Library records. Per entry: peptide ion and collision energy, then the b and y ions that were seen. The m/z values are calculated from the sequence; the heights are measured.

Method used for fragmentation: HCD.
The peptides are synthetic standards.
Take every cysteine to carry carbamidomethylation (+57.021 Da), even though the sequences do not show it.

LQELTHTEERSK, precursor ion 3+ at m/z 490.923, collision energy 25
147.113 <14>(y1) 242.150 <207>(b2) 361.695 <6>(b6++)
371.193 <26>(b3) 375.193 <14>(y6++) 443.723 <21>(y7++)
494.246 <53>(y8++) 519.289 <17>(y4) 550.788 <98>(y9++)
615.310 <1000>(y10++) 648.331 <17>(y5) 662.828 <11>(b11++)
679.339 <323>(y11++) 749.379 <22>(y6) 886.438 <8>(y7)

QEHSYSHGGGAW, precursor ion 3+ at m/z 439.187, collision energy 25
198.087 <8>(b3++) 205.097 <514>(y1) 258.108 <45>(b2)
276.134 <40>(y2) 395.167 <35>(b3) 435.180 <31>(b7++)
463.691 <35>(b8++) 492.202 <41>(b9++) 520.713 <497>(b10++)
529.726 <22>(y10++) 556.231 <1000>(b11++) 594.247 <24>(y11++)
645.263 <10>(b5) 732.295 <16>(b6) 869.354 <10>(b7)

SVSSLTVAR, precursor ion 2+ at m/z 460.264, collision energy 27
175.119 <16>(y1) 187.108 <242>(b2) 246.156 <15>(y2)
274.140 <31>(b3) 280.182 <7>(y5++) 345.224 <33>(y3)
361.172 <5>(b4) 367.214 <10>(y7++) 416.748 <2>(y8++)
446.272 <170>(y4) 474.256 <3>(b5) 559.356 <99>(y5)
575.304 <2>(b6) 646.388 <140>(y6) 733.420 <1000>(y7)
832.489 <3>(y8)

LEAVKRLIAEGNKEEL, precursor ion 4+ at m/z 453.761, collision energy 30
132.102 <775>(y1) 243.134 <1000>(b2) 261.145 <13>(y2)
314.171 <240>(b3) 349.221 <52>(b6++) 375.233 <46>(b10+++)
405.763 <67>(b7++) 413.239 <21>(b4) 462.305 <60>(b8++)
497.824 <112>(b9++) 517.967 <221>(b14+++) 518.282 <313>(y4)
523.970 <70>(y14+++) 541.334 <25>(b5) 560.981 <373>(b15+++)
562.345 <103>(b10++) 566.984 <52>(y15+++) 590.856 <180>(b11++)
632.325 <76>(y5) 647.878 <400>(b12++) 689.346 <117>(y6)
700.399 <27>(y12++) 711.925 <157>(b13++) 810.520 <73>(b7)
923.604 <47>(b8) 994.641 <22>(b9)

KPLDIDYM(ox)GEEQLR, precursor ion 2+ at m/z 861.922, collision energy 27
175.119 <383>(y1) 226.155 <607>(b2) 339.239 <416>(b3)
416.262 <181>(y3) 454.266 <639>(b4) 567.350 <441>(b5)
635.293 <220>(y10++) 682.377 <629>(b6) 731.368 <177>(y6)
797.875 <1000>(y13++) 878.404 <313>(y7) 1041.467 <914>(y8)
1156.494 <779>(y9) 1269.578 <278>(y10) 1384.605 <483>(y11)
1497.689 <687>(y12) 1594.742 <389>(y13)

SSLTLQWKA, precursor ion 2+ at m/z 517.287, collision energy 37
175.071 <705>(b2) 218.150 <744>(y2) 288.155 <120>(b3)
323.190 <25>(y5++) 389.203 <216>(b4) 404.229 <1000>(y3)
502.287 <43>(b5) 532.288 <384>(y4) 630.346 <11>(b6)
645.372 <532>(y5) 746.420 <915>(y6) 816.425 <18>(b7)
859.504 <245>(y7) 946.536 <44>(y8)